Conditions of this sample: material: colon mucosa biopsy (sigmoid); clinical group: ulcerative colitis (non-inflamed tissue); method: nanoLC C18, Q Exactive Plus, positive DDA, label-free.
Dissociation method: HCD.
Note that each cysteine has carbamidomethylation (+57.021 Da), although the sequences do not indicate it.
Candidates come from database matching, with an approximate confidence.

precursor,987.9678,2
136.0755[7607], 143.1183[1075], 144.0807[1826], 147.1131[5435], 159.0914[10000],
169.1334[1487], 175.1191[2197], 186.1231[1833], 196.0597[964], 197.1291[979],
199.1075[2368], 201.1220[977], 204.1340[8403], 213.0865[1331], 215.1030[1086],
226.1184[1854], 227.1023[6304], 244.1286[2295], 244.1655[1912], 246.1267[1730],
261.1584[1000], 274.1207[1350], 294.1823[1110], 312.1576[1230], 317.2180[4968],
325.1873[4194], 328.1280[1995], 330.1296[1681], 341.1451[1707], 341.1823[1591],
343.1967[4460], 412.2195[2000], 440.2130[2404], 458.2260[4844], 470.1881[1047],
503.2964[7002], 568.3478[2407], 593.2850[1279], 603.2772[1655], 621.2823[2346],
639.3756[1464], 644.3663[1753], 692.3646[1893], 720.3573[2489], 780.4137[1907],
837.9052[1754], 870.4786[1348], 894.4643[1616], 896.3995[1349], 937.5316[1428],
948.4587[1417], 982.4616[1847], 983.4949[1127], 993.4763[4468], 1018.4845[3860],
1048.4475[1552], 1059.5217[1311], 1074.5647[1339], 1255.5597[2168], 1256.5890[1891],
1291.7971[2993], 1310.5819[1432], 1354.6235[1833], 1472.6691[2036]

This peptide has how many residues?
Residue count: 16.

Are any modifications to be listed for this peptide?
Negative.

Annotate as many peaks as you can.
147.1131 y1 +K, 204.1340 y2 +G, 317.2180 y3 +L, 503.2964 y4 +W, 780.4137 y6 +NY, 982.4616 y8 +SD, 1255.5597 y10 +CI, 1354.6235 y11 +V, 244.1286 b2 +KD, 343.1967 b3 +V, 458.2260 b4 +D, 621.2823 b5 +Y, 720.3573 b6 +V, 993.4763 b8 +CI, 186.1231 y2-H2O, 226.1184 b2-H2O, 227.1023 b2-NH3, 325.1873 b3-H2O, 440.2130 b4-H2O, 603.2772 b5-H2O, 692.3646 a6, 201.1220 int(IS), 215.1030 int(DV), 246.1267 int(CI-CO), 274.1207 int(CI), 330.1296 int(DVD), 136.0755 imm. Y, 159.0914 imm. W

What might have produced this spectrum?
KDVDYVCISDNYWLGK [0.98]

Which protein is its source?
Cytosolic non-specific dipeptidase (CNDP2, Q96KP4), residues 186 to 201.

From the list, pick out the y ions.
y1, y2, y3, y4, y6, y8, y10 and y11.